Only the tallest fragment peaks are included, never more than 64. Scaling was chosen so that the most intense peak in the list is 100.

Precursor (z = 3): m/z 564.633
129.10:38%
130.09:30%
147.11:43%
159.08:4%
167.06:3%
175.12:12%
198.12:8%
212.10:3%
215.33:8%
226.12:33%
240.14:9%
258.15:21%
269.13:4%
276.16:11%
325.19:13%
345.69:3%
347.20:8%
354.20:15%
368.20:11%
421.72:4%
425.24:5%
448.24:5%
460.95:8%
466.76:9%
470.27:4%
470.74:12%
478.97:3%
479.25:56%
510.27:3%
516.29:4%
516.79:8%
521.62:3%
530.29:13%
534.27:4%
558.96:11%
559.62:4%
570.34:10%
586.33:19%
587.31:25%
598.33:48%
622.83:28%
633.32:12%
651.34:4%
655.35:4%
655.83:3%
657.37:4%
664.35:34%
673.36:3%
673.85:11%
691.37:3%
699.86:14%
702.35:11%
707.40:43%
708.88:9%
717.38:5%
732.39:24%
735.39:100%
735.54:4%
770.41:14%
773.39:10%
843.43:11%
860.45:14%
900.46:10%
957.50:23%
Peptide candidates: {"ERLAQHPQVNATAEK": "99%"}
Calculated monoisotopic mass: 1690.8751 Da
Intensity explained: 79%
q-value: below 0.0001
From protein: Uncharacterized protein (FRAAL0364, Q0RTQ8)
Residues the ladder does not order: R2-A4
Annotated peaks:
147.11	y1
276.16	y2
347.20	y3
448.24	y4
633.32	y6
732.39	y7
860.45	y8
957.50	y9
479.25	y9++
521.62	y14+++
470.27	b4
598.33	b5
735.39	b6
368.20	b6++
530.29	b9++
587.31	b10++
622.83	b11++
673.36	b12++
708.88	b13++
773.39	b14++
129.10	y1-H2O
130.09	y1-NH3
258.15	y2-H2O
843.43	y8-NH3
421.72	y8-H2O++
470.74	y9-NH3++
269.13	b2-NH3
717.38	b6-H2O
664.35	b12-H2O++
699.86	b13-H2O++
570.34	a5
707.40	a6
558.96	p-NH3+++
198.12	internal PQ-CO
226.12	internal PQ
325.19	internal PQV

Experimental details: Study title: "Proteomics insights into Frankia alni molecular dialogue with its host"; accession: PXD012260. Taxonomy: Frankia alni ACN14a. Conditions of this sample: strain: ACN14a. Digestion protease: trypsin. The data come from Q Exactive.